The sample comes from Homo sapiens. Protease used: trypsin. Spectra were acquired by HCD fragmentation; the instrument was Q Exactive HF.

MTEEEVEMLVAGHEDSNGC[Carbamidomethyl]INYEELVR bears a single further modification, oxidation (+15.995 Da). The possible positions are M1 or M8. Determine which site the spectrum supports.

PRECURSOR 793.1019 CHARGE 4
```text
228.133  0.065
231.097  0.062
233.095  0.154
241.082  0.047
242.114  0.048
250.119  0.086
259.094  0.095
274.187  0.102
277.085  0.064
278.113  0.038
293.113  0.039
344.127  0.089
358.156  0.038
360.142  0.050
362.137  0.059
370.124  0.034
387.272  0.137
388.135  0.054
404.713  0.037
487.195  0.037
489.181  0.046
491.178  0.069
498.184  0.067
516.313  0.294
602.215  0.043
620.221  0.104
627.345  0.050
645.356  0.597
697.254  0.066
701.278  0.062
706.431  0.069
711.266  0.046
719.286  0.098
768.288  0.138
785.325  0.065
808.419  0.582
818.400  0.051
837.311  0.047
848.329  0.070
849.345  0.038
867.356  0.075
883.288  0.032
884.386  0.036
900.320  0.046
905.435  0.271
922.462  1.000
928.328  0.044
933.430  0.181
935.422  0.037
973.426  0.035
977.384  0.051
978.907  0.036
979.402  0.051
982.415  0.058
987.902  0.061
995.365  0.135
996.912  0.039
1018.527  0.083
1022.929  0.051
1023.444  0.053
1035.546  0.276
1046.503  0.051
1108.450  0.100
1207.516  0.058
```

The assignment to M8 agrees with b2+ at 233.095, b5+ at 620.221 and b6+ at 719.286, while the assignment to M1 does not. The modification lies on M8, hence MTEEEVEM[Oxidation]LVAGHEDSNGC[Carbamidomethyl]INYEELVR.

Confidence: 0.99
Annotation: 228.133 IN internal, 231.097 TE internal, 233.095 b2+, 241.082 EE-H2O internal, 250.119 NY-CO internal, 259.094 EE internal, 274.187 y2+, 277.085 EM[Oxidation] internal, 278.113 NY internal, 293.113 YE internal, 344.127 b3-H2O+, 360.142 TEE internal, 362.137 b3+, 370.124 EEE-H2O internal, 387.272 y3+, 388.135 EEE internal, 404.713 y6++, 489.181 TEEE internal, 491.178 b4+, 516.313 y4+, 602.215 b5-H2O+, 620.221 b5+, 627.345 y5-H2O+, 645.356 y5+, 701.278 b6-H2O+, 719.286 b6+, 808.419 y6+, 848.329 b7+, 905.435 y7-NH3+, 922.462 y7+, 973.426 y17-NH3++, 978.907 b18-H2O++, 979.402 b18-H2O++ M+1, 987.902 b18++, 995.365 b8+, 1018.527 y8-NH3+, 1035.546 y8+, 1108.450 b9+, 1207.516 b10+